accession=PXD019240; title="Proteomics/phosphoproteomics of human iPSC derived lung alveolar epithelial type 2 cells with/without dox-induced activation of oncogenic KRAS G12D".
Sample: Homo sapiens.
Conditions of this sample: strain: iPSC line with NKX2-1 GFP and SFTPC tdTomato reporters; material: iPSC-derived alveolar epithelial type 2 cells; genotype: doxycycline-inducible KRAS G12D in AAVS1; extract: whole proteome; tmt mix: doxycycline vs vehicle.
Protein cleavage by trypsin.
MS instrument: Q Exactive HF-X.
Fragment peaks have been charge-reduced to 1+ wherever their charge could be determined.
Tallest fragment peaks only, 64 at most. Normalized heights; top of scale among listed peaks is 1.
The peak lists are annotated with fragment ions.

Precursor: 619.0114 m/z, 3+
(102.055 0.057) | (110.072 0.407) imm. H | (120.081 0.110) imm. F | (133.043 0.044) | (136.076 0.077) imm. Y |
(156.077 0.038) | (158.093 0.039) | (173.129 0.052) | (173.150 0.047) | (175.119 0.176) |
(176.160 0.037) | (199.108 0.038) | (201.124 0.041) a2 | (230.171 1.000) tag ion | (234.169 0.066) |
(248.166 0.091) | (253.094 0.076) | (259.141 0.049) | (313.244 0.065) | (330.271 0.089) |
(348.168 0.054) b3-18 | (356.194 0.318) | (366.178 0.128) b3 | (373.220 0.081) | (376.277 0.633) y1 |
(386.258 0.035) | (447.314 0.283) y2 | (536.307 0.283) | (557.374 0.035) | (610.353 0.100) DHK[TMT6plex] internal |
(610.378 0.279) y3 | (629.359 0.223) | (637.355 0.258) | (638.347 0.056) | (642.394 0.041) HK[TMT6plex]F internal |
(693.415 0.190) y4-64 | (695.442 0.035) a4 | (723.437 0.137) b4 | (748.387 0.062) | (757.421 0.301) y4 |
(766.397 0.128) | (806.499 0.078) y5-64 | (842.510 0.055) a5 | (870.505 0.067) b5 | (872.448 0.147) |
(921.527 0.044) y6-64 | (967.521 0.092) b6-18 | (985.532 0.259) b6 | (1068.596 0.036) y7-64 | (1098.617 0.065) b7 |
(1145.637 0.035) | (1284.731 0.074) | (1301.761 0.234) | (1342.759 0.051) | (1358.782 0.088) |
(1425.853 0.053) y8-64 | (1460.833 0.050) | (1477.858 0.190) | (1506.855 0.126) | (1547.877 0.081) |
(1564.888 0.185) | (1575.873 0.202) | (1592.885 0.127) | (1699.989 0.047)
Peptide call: LDHK[TMT6plex]FDLM[Oxidation]YAK[TMT6plex] (confident)
Mods: a TMT 6/10/11-plex tag on K4, oxidation on M8 and a TMT 6/10/11-plex tag on K11
Share of listed intensity explained: 53%
Bond coverage: 8 of 10
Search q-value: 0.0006
Measured neutral mass: 1854.012 Da
Order not shown by the fragments: L1-H3